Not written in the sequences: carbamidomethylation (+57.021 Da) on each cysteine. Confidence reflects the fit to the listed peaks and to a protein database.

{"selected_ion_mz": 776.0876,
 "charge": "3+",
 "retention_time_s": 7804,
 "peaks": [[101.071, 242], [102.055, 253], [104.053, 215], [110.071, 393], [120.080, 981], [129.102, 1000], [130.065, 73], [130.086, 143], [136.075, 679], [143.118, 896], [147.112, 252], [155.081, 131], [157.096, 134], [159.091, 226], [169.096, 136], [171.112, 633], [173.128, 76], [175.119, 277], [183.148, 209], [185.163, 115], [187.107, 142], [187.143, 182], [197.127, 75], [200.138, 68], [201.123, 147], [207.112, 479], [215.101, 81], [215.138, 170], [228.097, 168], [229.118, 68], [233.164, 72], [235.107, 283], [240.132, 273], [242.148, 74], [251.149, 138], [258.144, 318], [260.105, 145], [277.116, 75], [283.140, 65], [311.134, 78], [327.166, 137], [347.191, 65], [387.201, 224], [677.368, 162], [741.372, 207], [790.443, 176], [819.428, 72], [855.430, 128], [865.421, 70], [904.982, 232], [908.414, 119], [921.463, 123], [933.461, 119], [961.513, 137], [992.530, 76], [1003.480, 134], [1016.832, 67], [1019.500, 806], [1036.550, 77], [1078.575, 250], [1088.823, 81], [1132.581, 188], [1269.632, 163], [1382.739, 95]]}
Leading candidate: AVSFIGNGVVIHLPGLFEEAEK
ID confidence: firm, 99%
Mods: none
Monoisotopic mass: 2325.2369 Da
Share of listed intensity explained: 63%
Bond coverage: 11 of 21
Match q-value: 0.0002
Organism: Mus musculus
Measured neutral mass: 2325.241 Da
Peak assignments: 129.10 -> y1-18, 120.08 -> imm F, 143.12 -> a2, 1019.50 -> y9, 171.11 -> b2, 207.11 -> int(SF-28), 110.07 -> imm H, 258.14 -> b3, 235.11 -> int(SF), 240.13 -> b3-18, 102.06 -> imm E, 147.11 -> y1, 1078.58 -> y20^2, 904.98 -> y17^2, 387.20 -> b4-18, 1132.58 -> y10, 1269.63 -> y11, 130.09 -> y1-17, 187.11 -> int(VS), 251.15 -> int(IH), 961.51 -> y18^2, 169.10 -> int(VS-18), 157.10 -> int(GV), 155.08 -> int(PG), 1382.74 -> y12, 277.12 -> int(FE), 865.42 -> y7, 347.19 -> y3

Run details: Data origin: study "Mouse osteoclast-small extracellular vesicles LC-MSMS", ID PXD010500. The origin of the sample is Mus musculus. Proteomic profiling of small extracellular vesicles secreted by maturing osteoclasts differentiated from the mouse RAW264.7 cell line with RANKL and M-CSF. A single run of the vesicle fraction was analyzed to catalogue vesicle proteins. Experimental condition: strain: RAW264.7; material: small extracellular vesicles from maturing osteoclasts; treatment: RANKL 100 ng/mL and M-CSF 10 ng/mL; medium: alpha-MEM with 10% FBS; extract: 100,000 g pellet, tryptic digest. Proteolytic enzyme: trypsin. Data were collected on Q Exactive.